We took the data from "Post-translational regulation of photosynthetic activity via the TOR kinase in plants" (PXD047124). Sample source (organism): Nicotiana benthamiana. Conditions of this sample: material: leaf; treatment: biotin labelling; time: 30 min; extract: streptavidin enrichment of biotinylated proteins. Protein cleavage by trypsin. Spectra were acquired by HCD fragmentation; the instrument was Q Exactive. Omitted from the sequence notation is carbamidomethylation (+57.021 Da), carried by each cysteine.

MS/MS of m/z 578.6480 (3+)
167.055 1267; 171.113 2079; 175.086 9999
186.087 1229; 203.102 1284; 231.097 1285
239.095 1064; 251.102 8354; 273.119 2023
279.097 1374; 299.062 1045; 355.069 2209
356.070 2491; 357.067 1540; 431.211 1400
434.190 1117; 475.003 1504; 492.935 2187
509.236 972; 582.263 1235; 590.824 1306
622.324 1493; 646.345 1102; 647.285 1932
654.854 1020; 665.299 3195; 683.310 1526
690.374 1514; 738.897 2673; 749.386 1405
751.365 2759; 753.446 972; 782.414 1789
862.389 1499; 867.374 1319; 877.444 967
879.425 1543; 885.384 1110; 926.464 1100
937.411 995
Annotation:
mz,ion
590.824,y10++
654.854,y11++ +Q
690.374,y12++ +A
738.897,y13++ +P
492.935,y13+++
782.414,y14++ +S
171.113,b2 +VA
646.345,y11-NH3++
Ranked matches:
1) VASPAQAQEVHAELRK - strong
Mods: none | Chemical formula: C74H124N24O24 | Theoretical neutral mass: 1732.9220 Da | Precursor error: +0.1 ppm | Intensity explained: 18% | Cleavages seen: 5 of 15 | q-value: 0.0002 | Observed mass: 1732.922 Da